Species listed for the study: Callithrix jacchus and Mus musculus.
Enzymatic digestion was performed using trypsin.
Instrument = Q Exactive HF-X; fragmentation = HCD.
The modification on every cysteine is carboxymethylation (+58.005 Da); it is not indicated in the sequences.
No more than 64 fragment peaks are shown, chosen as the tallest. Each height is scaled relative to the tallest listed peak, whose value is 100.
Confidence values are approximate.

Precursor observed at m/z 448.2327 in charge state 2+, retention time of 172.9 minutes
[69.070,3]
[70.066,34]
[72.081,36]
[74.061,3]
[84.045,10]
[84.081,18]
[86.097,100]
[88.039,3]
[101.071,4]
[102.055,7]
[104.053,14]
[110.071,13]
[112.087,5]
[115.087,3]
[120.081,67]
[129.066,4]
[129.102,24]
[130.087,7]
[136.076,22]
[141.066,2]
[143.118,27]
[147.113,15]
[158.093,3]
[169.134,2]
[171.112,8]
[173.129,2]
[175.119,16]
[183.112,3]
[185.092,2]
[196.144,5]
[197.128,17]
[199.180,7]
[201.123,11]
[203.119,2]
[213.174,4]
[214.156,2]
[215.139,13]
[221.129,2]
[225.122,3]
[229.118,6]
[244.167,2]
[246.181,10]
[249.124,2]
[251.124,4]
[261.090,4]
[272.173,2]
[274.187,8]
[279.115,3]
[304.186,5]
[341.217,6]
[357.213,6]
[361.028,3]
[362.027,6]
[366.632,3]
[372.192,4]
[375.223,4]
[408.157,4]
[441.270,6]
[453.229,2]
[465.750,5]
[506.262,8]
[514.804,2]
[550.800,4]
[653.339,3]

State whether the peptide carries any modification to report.
The answer is no.

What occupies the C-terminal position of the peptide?
Lysine, symbol K.

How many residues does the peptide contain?
Residues: 7.

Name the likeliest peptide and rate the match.
ELFMEVK (99%)

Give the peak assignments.
72.081 (immonium V), 84.045 (immonium E-H2O), 84.081 (immonium K-NH3), 86.097 (immonium L/I), 102.055 (a1), 104.053 (immonium M), 120.081 (immonium F), 129.102 (y1-H2O), 130.087 (y1-NH3), 147.113 (y1), 201.123 (int. EV-CO), 215.139 (a2), 225.122 (b2-H2O), 229.118 (int. EV), 246.181 (y2), 261.090 (int. ME), 279.115 (int. FM), 357.213 (y3-H2O), 372.192 (b3-H2O), 375.223 (y3), 408.157 (int. FME), 506.262 (y4), 653.339 (y5)

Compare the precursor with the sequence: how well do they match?
The theoretical m/z is 448.2333, which gives an error of -1.4 ppm.

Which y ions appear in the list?
y1, y2, y3, y4 and y5.